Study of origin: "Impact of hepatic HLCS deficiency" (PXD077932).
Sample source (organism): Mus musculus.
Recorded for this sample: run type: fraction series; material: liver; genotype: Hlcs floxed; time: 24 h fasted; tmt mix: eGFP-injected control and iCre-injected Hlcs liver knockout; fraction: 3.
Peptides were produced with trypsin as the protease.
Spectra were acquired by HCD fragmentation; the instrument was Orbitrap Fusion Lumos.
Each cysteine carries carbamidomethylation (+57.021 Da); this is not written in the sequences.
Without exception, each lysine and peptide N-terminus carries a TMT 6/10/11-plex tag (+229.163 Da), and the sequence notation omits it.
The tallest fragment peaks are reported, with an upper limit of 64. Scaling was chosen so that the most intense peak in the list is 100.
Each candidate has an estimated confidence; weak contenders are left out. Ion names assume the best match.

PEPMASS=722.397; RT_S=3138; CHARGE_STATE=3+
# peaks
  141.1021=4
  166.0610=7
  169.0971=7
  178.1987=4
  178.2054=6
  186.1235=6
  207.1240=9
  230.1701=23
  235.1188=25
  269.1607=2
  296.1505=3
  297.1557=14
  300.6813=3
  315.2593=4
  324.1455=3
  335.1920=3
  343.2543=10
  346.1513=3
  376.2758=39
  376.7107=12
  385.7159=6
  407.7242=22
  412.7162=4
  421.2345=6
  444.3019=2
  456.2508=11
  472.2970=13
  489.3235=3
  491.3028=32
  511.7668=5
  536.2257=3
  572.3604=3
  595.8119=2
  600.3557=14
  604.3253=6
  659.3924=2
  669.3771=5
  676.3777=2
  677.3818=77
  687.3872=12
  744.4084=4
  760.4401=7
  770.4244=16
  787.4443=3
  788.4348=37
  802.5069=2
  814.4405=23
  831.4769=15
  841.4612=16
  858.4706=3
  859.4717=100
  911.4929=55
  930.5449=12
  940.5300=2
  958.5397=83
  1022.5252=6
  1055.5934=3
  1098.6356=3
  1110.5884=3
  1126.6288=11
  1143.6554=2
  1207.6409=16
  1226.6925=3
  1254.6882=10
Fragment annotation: 376.28: y1 +K; 491.30: y2 +D; 677.38: y3 +W; 814.44: y4 +H; 407.72: y4++; 911.49: y5 +P; 456.25: y5++; 1110.59: y7 +AQ; 1207.64: y8 +P; 604.33: y8++; 343.25: b1 +L; 472.30: b2 +E; 600.36: b3 +Q; 687.39: b4 +S; 788.43: b5 +T; 859.47: b6 +A; 958.54: b7 +V; 1055.59: b8 +P; 1126.63: b9 +A; 1254.69: b10 +Q; 1022.53: y6-NH3; 511.77: y6-NH3++; 595.81: y8-NH3++; 669.38: b4-H2O; 770.42: b5-H2O; 841.46: b6-H2O; 940.53: b7-H2O; 315.26: a1; 444.30: a2; 572.36: a3; 659.39: a4; 760.44: a5; 831.48: a6; 930.54: a7; 1098.64: a9; 1226.69: a10; 141.10: internal PA-CO; 169.10: internal PA; 207.12: internal PH-CO; 235.12: internal PH; 296.15: internal HW-CO; 297.16: internal PAQ; 324.15: internal HW; 536.23: internal PHWD; 230.17: intact tag
Sequence: LEQSTAVPAQPHWDK
Estimated confidence: 99%
Formula: C92[13C]8H155N23[15N]2O28
Calculated monoisotopic mass: 2164.1682 Da
Bonds covered: 14 of 14
Protein: Presequence protease, mitochondrial (Pitrm1, Q8K411)
Residues the ladder does not order: none